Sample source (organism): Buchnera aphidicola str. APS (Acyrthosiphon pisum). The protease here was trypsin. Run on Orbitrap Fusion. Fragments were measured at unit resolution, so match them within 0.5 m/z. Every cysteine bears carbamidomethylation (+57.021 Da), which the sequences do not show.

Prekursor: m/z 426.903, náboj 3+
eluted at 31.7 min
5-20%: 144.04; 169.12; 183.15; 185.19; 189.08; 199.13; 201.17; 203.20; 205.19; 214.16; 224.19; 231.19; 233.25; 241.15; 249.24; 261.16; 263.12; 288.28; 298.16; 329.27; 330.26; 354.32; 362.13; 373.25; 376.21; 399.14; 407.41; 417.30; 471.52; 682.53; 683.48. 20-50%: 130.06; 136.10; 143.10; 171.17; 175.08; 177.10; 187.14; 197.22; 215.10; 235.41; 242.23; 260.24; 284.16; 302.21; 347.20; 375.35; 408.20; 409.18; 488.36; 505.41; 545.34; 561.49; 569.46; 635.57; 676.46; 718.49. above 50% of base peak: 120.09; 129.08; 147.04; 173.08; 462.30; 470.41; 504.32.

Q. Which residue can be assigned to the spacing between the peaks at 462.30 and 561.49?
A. Here the gap is 99.19, a match for valine (V) with its residue mass of 99.07.

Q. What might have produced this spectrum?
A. KIFDVDVDSIK [firm, 99%]

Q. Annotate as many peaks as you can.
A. y1 = 147.04, y2 = 260.24, y3 = 347.20, y4 = 462.30, y5 = 561.49, y6 = 676.46, b4 = 504.32, b5++ = 302.21, b6 = 718.49, y1-H2O = 129.08, y3-H2O = 329.27, b2-H2O = 224.19, a2 = 214.16, b2 or y2-H2O = 242.23, immonium F = 120.09, b4 iso1 = 505.41

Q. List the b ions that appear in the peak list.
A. b4, b5 and b6.